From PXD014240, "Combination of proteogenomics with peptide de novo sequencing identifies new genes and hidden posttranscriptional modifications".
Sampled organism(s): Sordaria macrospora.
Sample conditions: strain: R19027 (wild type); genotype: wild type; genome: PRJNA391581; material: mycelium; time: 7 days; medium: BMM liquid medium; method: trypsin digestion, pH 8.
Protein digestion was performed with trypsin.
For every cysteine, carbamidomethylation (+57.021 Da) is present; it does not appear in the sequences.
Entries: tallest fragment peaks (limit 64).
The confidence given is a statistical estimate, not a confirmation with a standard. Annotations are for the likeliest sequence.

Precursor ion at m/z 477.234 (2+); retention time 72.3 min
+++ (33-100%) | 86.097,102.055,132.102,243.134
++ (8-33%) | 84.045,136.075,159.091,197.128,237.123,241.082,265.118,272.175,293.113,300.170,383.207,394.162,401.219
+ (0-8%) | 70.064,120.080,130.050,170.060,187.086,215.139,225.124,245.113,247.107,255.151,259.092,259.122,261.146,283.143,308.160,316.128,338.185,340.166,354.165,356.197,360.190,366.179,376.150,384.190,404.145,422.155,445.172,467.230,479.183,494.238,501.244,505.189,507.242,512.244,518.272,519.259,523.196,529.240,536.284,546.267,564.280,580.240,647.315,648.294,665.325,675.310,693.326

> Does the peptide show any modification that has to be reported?
No, none.

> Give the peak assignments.
132.102: y1+ +L | 261.146: y2+ +E | 300.170: b2+ +WL | 401.219: b3+ +T | 564.280: b4+ +Y | 693.326: b5+ +E | 243.134: y2-H2O+ | 383.207: b3-H2O+ | 546.267: b4-H2O+ | 675.310: b5-H2O+ | 272.175: a2+ | 536.284: a4+ | 197.128: LT-H2O internal | 215.139: LT internal | 237.123: TY-CO internal | 241.082: EE-H2O internal | 247.107: TY-H2O internal | 259.092: EE internal | 265.118: TY internal | 293.113: YE internal | 376.150: TYE-H2O internal | 394.162: TYE internal | 404.145: YEE-H2O internal | 422.155: YEE internal | 507.242: LTYE internal | 84.045: immonium E-H2O | 86.097: immonium L/I | 102.055: immonium E | 136.075: immonium Y | 159.091: immonium W

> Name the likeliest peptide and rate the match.
WLTYEEL (fairly confident, 95%)